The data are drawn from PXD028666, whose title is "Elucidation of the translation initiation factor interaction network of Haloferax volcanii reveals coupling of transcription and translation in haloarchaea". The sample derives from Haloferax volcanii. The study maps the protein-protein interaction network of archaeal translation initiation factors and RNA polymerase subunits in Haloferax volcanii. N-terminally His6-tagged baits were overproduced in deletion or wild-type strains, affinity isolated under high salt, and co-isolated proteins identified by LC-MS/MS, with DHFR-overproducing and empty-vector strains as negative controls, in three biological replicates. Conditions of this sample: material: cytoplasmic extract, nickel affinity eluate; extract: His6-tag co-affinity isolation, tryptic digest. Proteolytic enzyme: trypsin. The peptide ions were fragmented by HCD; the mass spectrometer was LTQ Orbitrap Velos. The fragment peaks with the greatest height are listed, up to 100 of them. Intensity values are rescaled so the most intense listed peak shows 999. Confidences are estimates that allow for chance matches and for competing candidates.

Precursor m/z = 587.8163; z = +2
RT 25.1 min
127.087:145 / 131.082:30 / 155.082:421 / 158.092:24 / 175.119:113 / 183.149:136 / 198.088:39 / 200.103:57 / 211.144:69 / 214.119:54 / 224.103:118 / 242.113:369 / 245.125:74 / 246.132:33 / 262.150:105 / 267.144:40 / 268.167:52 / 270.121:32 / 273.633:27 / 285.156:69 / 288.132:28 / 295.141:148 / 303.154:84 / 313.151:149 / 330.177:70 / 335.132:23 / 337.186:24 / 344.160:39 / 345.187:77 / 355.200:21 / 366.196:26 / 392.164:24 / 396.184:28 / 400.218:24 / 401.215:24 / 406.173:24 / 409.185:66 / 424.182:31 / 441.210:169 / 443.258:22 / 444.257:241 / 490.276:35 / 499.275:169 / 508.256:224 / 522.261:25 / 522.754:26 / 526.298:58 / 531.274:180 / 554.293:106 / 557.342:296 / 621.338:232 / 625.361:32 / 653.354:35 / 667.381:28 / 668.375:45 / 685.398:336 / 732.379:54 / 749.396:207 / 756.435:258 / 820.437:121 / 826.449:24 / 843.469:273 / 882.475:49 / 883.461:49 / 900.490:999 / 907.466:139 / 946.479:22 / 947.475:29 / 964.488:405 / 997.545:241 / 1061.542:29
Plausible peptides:
#1 LPGSAQIVM(ox)SR, probability 99%
PTMs: oxidation on M9; Formula: C49H87N15O16S; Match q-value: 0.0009; Organism: Haloferax volcanii; Peptide ends: one end was not made by the enzyme; Order not fixed by the main ion series: none
Ions assigned: 175.12 = y1, 262.15 = y2, 409.19 = y3, 508.26 = y4, 621.34 = y5, 749.40 = y6, 820.44 = y7, 907.47 = y8, 964.49 = y9, 1061.54 = y10, 531.27 = y10(2+), 211.14 = b2, 268.17 = b3, 355.20 = b4, 554.29 = b6, 667.38 = b7, 158.09 = y1-17, 245.13 = y2-17, 345.19 = y3-64, 392.16 = y3-17, 444.26 = y4-64, 557.34 = y5-64, 685.40 = y6-64, 366.20 = y6-18(2+), 756.44 = y7-64, 843.47 = y8-64, 900.49 = y9-64, 946.48 = y9-18, 997.55 = y10-64, 499.28 = y10-64(2+), 337.19 = b4-18, 183.15 = a2, 526.30 = a6, 224.10 = int PGS-18, 242.11 = int PGS, 313.15 = int PGSA, 400.22 = int SAQI, 441.21 = int PGSAQ